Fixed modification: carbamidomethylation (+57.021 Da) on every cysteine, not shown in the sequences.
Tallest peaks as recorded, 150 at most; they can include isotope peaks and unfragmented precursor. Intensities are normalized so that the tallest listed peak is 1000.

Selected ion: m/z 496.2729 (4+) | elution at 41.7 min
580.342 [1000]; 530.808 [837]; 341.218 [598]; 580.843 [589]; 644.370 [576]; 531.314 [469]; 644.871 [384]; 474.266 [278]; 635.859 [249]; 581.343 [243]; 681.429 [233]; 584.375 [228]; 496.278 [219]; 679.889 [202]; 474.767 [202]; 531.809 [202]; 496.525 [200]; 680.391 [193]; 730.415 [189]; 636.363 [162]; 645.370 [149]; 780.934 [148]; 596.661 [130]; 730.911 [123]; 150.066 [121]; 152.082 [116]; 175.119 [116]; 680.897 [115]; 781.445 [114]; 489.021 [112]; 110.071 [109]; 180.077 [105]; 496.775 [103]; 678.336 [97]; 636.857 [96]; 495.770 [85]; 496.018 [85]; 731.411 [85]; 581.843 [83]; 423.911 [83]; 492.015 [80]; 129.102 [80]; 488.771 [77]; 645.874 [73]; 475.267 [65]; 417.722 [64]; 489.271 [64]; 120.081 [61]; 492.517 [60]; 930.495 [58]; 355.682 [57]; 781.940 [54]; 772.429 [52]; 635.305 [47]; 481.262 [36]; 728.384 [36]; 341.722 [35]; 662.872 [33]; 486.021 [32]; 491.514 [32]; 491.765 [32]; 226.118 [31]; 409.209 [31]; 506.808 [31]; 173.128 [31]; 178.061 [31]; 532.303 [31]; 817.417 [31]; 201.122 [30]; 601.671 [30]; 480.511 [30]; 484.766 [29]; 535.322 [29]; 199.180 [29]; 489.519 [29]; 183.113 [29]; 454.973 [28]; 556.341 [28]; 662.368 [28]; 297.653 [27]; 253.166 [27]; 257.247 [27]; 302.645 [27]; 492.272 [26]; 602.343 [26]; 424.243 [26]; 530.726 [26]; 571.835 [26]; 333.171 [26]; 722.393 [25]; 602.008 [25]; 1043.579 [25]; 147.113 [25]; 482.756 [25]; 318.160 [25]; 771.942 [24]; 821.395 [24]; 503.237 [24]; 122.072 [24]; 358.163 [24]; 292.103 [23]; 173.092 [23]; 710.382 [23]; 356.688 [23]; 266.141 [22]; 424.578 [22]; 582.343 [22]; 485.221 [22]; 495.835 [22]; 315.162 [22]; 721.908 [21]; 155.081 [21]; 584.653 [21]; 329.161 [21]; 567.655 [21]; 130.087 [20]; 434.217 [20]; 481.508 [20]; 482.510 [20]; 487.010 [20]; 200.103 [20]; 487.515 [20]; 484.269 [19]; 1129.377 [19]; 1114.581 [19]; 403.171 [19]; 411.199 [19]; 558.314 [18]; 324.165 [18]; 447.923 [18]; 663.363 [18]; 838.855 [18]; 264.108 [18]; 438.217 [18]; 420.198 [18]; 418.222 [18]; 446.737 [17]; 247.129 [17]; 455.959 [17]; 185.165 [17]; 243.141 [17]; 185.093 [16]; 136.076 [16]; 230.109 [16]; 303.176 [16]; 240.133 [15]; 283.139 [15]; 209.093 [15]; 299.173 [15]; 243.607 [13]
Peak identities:
ion	m/z
y1 +R	175.12
y2 +Q	303.18
y3 +M	434.22
y4++ +P	266.14
y5 +F	678.34
y6++ +R	417.72
y7++ +I	474.27
y8++ +L	530.81
y9++ +V	580.34
y10++ +Q	644.37
y11++ +A	679.89
y12++ +T	730.42
y13++ +T	780.93
y15+++ +NK	601.67
b1 +[Acetyl]-H	180.08
y6-NH3	817.42
y6-NH3++	409.21
y7-NH3	930.50
y8-NH3	1043.58
y9-NH3++	571.84
y10-NH3++	635.86
y12-NH3++	721.91
y13-NH3++	772.43
a1	152.08
precursor-H2O++++	491.77
precursor-NH3++++	492.02
TA-H2O internal	155.08
TA internal	173.09
AQ internal	200.10
AQV internal	299.17
QVL internal	341.22
immonium H	110.07
immonium F	120.08
y6++ 13C	418.22
y7++ 13C	474.77
y7++ 13C2	475.27
y8++ 13C	531.31
y9++ 13C	580.84
y9++ 13C2	581.34
y9++ 13C3	581.84
y15+++ 13C	602.01
y15+++ 13C2	602.34
y10-NH3++ 13C	636.36
y10++ 13C	644.87
y10++ 13C2	645.37
y10++ 13C3	645.87
y11++ 13C	680.39
y11++ 13C2	680.90
y12++ 13C	730.91
y12++ 13C2	731.41
Sequence: [Acetyl]-HNKTTAQVLIRFPMQR (0.99)
Modifications: acetylation on the N-terminus; Calculated monoisotopic mass: 1981.0680 Da; Precursor mass error: -2.8 ppm; Explained intensity: 66%; Species: Homo sapiens

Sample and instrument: Species: Homo sapiens. The digest was prepared with trypsin. Precursors were fragmented using HCD.